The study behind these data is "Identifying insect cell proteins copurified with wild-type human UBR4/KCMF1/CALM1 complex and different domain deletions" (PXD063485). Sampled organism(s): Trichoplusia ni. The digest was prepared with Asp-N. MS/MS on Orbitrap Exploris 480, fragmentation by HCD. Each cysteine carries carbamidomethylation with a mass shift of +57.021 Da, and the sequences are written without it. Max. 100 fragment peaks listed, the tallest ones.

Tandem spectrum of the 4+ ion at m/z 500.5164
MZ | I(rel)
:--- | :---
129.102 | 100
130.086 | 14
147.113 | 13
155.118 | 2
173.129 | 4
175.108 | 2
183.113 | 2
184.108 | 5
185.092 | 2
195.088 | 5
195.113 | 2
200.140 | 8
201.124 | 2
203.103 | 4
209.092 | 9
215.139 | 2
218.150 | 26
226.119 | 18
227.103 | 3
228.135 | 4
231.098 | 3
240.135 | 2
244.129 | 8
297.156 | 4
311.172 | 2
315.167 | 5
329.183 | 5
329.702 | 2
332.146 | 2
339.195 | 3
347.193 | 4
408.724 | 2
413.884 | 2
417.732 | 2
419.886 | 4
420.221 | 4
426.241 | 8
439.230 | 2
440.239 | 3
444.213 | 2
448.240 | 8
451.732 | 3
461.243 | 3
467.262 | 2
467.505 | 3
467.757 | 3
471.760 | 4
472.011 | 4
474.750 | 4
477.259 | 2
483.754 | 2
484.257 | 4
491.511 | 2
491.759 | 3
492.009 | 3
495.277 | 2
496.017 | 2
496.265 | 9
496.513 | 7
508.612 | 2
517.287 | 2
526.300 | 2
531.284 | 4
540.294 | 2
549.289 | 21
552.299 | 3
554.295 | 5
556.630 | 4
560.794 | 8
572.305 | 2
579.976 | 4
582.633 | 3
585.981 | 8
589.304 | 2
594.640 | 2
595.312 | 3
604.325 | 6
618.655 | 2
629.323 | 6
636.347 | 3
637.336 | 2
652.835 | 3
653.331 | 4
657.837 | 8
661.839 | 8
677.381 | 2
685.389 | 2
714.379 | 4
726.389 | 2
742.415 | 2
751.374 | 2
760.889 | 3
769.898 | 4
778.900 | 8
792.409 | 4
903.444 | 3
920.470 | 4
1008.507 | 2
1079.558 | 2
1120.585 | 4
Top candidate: DKAKEIGHSIQDKTTEAK
Match confidence: almost certain, 99%
Chemical formula: C84H143N25O31
Calculated mass: 1998.0382 Da
Intensity explained: 77%
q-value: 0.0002
Protein: Ankyrin-1-like isoform X1 (LOC113497879, A0A7E5VYS0)
Location: 2208-2225
Protein's organism: Trichoplusia ni
Measured neutral mass: 1998.036 Da
Interpreted peaks:
147.11: y1
218.15: y2
347.19: y3
448.24: y4
549.29: y5
677.38: y6
339.20: y6^2+
792.41: y7
920.47: y8
1120.59: y10
560.79: y10^2+
629.32: y11^2+
419.89: y11^3+
657.84: y12^2+
714.38: y13^2+
778.90: y14^2+
585.98: y16^3+
471.76: y17^4+
244.13: b2
315.17: b3
572.31: b5
685.39: b6
742.42: b7
440.24: b8^2+
483.75: b9^2+
540.29: b10^2+
604.33: b11^2+
661.84: b12^2+
484.26: b13^3+
594.64: b16^3+
129.10: y1-H2O
130.09: y1-NH3
200.14: y2-H2O
201.12: y2-NH3
329.18: y3-H2O
903.44: y8-NH3
451.73: y8-H2O^2+
769.90: y14-H2O^2+
226.12: b2-H2O
227.10: b2-NH3
297.16: b3-H2O
554.30: b5-H2O
474.75: b9-H2O^2+
652.84: b12-H2O^2+
653.33: b12-NH3^2+
496.02: p-H2O^4+
496.27: p-NH3^4+
175.11: int TT-CO
185.09: int TT-H2O
195.09: int GH
203.10: int TT
231.10: int TE
332.15: int TTE
444.21: int SIQD
420.22: y11^3+ 13C
472.01: y17^4+ 13C
496.51: p-NH3^4+ 13C